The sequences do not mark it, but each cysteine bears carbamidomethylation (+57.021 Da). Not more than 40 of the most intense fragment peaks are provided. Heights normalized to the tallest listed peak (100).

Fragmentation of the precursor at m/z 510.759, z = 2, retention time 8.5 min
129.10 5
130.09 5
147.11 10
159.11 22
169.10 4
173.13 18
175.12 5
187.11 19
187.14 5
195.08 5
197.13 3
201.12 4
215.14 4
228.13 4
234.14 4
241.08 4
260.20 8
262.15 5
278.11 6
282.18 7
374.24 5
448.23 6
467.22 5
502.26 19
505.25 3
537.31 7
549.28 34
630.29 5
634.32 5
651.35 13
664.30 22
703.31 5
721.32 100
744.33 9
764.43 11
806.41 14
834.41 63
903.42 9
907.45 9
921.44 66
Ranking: {"VSLGDTWSR": 0.99}
Modifications: none; Share of listed intensity explained: 70%; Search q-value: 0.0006; Precursor neutral mass: 1019.503 Da; Residues whose order the peaks leave open: none
Peak annotations: 159.11 is a2 | 169.10 is b2-H2O | 173.13 is SL-CO internal | 175.12 is y1 | 187.11 is b2 | 201.12 is SL internal | 262.15 is y2 | 282.18 is b3-H2O | 448.23 is y3 | 549.28 is y4 | 664.30 is y5 | 703.31 is y6-H2O | 721.32 is y6 | 834.41 is y7 | 903.42 is y8-H2O | 921.44 is y8

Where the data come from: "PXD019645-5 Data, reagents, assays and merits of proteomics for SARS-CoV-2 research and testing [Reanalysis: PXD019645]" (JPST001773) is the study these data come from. The proteins had been digested by trypsin. Note that the instrument was Orbitrap Fusion Lumos.